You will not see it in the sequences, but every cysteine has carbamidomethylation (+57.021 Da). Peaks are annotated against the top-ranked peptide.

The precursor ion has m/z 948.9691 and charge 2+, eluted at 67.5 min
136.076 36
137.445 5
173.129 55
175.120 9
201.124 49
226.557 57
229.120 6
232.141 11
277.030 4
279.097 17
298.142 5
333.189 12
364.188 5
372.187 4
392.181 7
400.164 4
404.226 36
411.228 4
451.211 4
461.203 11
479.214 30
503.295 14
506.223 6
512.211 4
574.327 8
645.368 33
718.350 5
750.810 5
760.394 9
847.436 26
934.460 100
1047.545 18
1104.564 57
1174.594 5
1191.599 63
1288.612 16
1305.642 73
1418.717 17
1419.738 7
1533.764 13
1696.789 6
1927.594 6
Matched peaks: 175.120: y1 +R | 232.141: y2 +G | 333.189: y3 +T | 404.226: y4 +A | 503.295: y5 +V | 574.327: y6 +A | 645.368: y7 +A | 760.394: y8 +D | 847.436: y9 +S | 934.460: y10 +S | 1047.545: y11 +I | 1104.564: y12 +G | 1191.599: y13 +S | 1305.642: y14 +N | 1418.717: y15 +L | 1533.764: y16 +D | 201.124: b2 +SI | 364.188: b3 +Y | 479.214: b4 +D | 1288.612: y14-NH3 | 461.203: b4-H2O | 173.129: a2 | 229.120: internal DL | 279.097: internal YD | 372.187: internal LNSG | 392.181: internal IYD | 506.223: internal YDLN | 136.076: Imm-Y
Best match: SIYDLNSGISSDAAVATGR - almost certain
Modifications: none
Monoisotopic mass: 1895.9225 Da
Error: +0.6 ppm
Protein: Glucoamylase (FOMPIDRAFT_154119, S8DWK5)

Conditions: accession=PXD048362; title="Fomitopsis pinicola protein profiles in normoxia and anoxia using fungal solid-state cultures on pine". The origin of the sample is Fomitopsis pinicola. The protein sample was treated with trypsin for digestion. Source instrument: Orbitrap Exploris 480.